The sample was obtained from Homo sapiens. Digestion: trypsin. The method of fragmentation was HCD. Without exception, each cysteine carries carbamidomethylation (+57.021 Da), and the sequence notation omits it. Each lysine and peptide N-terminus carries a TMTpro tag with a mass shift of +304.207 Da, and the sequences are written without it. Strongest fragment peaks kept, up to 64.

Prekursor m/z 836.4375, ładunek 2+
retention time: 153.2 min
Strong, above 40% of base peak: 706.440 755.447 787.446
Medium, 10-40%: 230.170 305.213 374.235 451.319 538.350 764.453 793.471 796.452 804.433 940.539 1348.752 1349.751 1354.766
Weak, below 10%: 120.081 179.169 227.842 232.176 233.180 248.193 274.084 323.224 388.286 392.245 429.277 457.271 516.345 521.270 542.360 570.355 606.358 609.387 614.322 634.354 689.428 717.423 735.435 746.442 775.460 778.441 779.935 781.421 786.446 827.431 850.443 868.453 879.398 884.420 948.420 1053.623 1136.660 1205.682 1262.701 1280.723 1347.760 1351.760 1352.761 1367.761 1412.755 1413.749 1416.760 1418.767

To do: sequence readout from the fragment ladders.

Precursor neutral mass is 1670.860 Da (m/z 836.4375, charge state 2+).

With water plus a proton (19.018) as the starting point, the y ladder from the C-terminus reads:
y1 451.319: +432.301 = K(+304.21)
y2 538.350: +87.031 = S
y3 609.387: +71.037 = A
y4 706.440: +97.053 = P
y5 793.471: +87.031 = S
y6 940.539: +147.068 = F
y7 1053.623: +113.084 = L/I
Delta (MH+ - last y): 618.24 = a stretch that the mass alone does not identify

Combined: [gap 618.24]LFSPASK. These steps give only the mass of each gap. Leu and Ile weigh the same, so both are written L.

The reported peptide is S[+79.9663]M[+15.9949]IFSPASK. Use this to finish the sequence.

618.24: [+304.2071]-S[+79.9663]M[+15.9949], 618.241 by calculation
Peptide mass: 1670.860 Da (calculated).

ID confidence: 0.99
Ions assigned: {"y1 +K": 451.319, "y2 +S": 538.350, "y3 +A": 609.387, "y4 +P": 706.440, "y5 +S": 793.471, "y6 +F": 940.539, "y7 +I": 1053.623, "b4": 879.398, "y5-H2O": 775.460, "y8-CH4SO": 1136.660, "b2-H3PO4": 521.270, "b3-H3PO4": 634.354, "b4-H3PO4": 781.421, "b5-H3PO4": 868.453, "b5-H2O": 948.420, "p-H3PO4(2+)": 787.446, "p-CH4SO(2+)": 804.433, "p-H2O(2+)": 827.431, "imm. F": 120.081, "intact tag": 305.213}